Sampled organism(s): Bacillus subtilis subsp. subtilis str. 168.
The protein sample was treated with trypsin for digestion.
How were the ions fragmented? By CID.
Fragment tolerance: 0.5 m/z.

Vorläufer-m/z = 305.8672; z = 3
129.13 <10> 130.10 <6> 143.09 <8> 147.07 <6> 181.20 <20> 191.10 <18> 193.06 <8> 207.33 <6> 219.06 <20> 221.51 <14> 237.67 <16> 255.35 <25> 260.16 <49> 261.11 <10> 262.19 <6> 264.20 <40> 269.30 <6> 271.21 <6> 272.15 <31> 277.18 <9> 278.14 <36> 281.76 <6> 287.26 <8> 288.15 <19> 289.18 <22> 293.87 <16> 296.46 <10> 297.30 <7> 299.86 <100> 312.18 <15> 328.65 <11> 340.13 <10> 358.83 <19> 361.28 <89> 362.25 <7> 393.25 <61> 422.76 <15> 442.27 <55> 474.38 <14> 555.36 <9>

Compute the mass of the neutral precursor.
With 1.00728 as the proton mass, (m/z − 1.00728) × 3 = 914.580 Da.

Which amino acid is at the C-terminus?
The residue is lysine (K).

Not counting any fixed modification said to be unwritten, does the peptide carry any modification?
Modifications to report: none.

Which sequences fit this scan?
AKLEITLK
Confidence in the match: very strong, 98%

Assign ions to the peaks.
299.86 -> p-H2O+++, 361.28 -> y3, 442.27 -> b4, 260.16 -> y2, 278.14 -> b5++, 181.20 -> y3++, 358.83 -> y6++, 237.67 -> y4++, 422.76 -> y7++, 474.38 -> y4, 221.51 -> b4++, 328.65 -> b6++, 129.13 -> y1-H2O, 555.36 -> b5, 362.25 -> y3 iso1, 147.07 -> y1, 269.30 -> b5-H2O++

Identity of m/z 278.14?
m/z 278.14 represents b5++, namely the first 5 residues (AKLEI), charge 2+.